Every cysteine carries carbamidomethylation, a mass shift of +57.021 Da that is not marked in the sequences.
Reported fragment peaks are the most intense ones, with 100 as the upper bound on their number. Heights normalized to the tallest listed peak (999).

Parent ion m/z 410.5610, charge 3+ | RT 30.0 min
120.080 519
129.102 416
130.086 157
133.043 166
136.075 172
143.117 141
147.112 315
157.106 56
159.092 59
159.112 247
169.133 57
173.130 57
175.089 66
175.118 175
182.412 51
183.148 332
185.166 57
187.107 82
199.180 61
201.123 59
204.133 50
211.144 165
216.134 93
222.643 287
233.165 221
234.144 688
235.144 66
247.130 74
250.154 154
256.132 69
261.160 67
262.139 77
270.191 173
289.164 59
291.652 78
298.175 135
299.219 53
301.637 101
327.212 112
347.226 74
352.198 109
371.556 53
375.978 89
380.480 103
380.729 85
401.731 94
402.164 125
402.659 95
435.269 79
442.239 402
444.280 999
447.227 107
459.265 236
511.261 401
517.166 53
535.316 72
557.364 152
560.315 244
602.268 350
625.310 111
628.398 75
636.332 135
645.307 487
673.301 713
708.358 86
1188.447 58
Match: RGLDCALPISK
Estimated confidence: firm
Matched intensity: 50%
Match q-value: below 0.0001
Protein: Delta-like protein (dsl-3, Q95Y10)
Position in protein: 159-169
Species: Caenorhabditis elegans
Labelled peaks:
129.10 y1-H2O+
130.09 y1-NH3+
133.04 imm C(cam)
147.11 y1+
216.13 y2-H2O+
222.64 y4++
234.14 y2+
298.18 int PIS
299.22 a3+
301.64 b5++
327.21 b3+
347.23 y3+
442.24 b4+
444.28 y4+
557.36 y5+
602.27 b5+
628.40 y6+
645.31 a6+
673.30 b6+

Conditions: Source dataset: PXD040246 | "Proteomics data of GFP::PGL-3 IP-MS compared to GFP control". Organism(s): Caenorhabditis elegans. The sample: material: embryos; treatment: heat stress (26 °C); extract: GFP-Trap immunoprecipitation. The protease used was trypsin. MS2 spectra: HCD, acquired on Orbitrap Exploris 480.